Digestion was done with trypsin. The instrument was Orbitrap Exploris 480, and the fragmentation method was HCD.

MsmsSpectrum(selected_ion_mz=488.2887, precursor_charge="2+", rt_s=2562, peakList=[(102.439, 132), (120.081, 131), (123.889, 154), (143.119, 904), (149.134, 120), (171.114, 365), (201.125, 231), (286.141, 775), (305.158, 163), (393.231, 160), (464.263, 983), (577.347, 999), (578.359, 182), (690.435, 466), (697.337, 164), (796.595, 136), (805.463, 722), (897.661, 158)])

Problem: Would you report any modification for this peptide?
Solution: The answer is no.

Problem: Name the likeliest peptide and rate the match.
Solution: {"GLDLLAAFR": "99%"}

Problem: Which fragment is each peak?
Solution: 393.23 is y3+ +AFR, 464.26 is y4+ +A, 577.35 is y5+ +L, 690.44 is y6+ +L, 805.46 is y7+ +D, 171.11 is b2+ +GL, 286.14 is b3+ +D, 305.16 is y2-NH3+, 143.12 is a2+, 120.08 is immonium F

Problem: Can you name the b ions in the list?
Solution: b2 and b3.